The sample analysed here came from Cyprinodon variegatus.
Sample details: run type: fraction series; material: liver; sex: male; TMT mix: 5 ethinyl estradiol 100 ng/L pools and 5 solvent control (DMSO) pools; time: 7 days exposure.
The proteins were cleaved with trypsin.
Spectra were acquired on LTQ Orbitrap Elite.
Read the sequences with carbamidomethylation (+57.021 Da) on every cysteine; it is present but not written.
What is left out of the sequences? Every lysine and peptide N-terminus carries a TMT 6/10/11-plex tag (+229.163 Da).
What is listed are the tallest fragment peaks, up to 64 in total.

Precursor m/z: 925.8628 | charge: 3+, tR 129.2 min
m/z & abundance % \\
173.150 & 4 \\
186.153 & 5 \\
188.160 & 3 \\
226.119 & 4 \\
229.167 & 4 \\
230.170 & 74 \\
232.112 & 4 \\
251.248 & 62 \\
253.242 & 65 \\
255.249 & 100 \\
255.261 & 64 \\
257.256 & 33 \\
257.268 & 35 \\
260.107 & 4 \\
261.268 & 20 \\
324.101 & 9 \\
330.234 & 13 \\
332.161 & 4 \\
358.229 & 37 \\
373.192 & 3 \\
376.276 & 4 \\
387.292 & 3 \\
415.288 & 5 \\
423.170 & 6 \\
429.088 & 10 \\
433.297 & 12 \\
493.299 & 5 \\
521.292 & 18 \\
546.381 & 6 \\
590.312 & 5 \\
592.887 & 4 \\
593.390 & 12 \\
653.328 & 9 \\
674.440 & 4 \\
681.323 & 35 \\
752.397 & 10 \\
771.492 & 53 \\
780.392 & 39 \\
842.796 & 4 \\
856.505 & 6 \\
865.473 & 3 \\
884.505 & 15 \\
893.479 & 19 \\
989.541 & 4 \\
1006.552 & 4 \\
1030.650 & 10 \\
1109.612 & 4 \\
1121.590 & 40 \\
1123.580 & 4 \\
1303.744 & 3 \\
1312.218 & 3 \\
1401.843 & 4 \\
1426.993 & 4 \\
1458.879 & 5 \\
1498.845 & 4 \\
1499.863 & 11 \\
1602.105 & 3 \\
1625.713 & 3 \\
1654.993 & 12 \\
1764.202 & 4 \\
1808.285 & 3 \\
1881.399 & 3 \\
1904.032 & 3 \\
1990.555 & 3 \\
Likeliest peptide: QYCVILDPVGTDGKPQLGK
Assignment confidence: 0.99
Other possibilities: none
Modified residues: only the fixed ones; Elemental formula: C116[13C]12H210N27[15N]3O35S; Explained intensity: 45%; Bonds covered: 15 of 18; Protein match: Major vault protein (A0A3Q2D114); Species: Cyprinodon variegatus; Observed mass: 2774.567 Da
Marked peaks:
376.28 y1
433.30 y2
546.38 y3
674.44 y4
771.49 y5
593.39 y7 2+
1401.84 y9
1458.88 y10
1654.99 y12
358.23 b1
521.29 b2
681.32 b3
780.39 b4
893.48 b5
1006.55 b6
1121.59 b7
415.29 y2-H2O
989.54 b6-NH3
330.23 a1
493.30 a2
653.33 a3
752.40 a4
373.19 internal-CVI
423.17 internal-YCV
230.17 tag ion